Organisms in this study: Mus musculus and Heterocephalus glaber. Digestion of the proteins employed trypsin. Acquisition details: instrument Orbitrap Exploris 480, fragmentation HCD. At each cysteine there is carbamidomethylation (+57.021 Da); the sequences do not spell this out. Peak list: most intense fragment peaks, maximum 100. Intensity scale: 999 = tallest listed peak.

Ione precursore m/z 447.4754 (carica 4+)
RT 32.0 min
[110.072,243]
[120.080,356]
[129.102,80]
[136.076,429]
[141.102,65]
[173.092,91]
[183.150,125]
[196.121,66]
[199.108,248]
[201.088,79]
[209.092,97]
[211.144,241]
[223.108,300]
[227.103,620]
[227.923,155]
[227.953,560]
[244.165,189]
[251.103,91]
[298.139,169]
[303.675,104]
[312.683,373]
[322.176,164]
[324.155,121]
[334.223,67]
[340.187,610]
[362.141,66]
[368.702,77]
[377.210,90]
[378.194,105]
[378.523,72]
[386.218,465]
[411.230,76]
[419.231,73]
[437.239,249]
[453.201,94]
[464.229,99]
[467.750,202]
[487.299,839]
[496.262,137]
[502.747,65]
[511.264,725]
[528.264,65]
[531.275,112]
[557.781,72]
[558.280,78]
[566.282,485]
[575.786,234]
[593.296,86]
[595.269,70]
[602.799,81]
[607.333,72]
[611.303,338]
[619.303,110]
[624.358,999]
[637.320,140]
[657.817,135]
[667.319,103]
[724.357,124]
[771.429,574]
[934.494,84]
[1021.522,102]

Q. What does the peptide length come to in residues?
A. It has 15 residues.

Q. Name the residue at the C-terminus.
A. It is lysine (K).

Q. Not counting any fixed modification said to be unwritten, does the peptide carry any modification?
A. No modification to report.

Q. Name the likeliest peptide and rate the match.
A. LPEPEAESYFHSRPK [98%]

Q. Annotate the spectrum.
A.
mz,ion
244.165,y2
487.299,y4
624.358,y5
312.683,y5(2+)
771.429,y6
386.218,y6(2+)
934.494,y7
467.750,y7(2+)
1021.522,y8
511.264,y8(2+)
575.786,y9(2+)
611.303,y10(2+)
724.357,y12(2+)
211.144,b2
340.187,b3
437.239,b4
566.282,b5
637.320,b6
129.102,y1-H2O
607.333,y5-NH3
303.675,y5-H2O(2+)
377.210,y6-H2O(2+)
502.747,y8-NH3(2+)
667.319,y11-NH3(2+)
322.176,b3-H2O
419.231,b4-H2O
619.303,b6-H2O
183.150,a2
173.092,internal EA-CO
199.108,internal PE-CO
201.088,internal EA
209.092,internal PE-H2O
223.108,internal SY-CO
227.103,internal PE
251.103,internal SY
298.139,internal PEA
324.155,internal PEP
453.201,internal PEPE
110.072,imm H
120.080,imm F
136.076,imm Y

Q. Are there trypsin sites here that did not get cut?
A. Missed cleavages: none.

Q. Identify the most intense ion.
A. m/z 624.358 is assigned as y5, that is, the last 5 residues (HSRPK), charge 1+.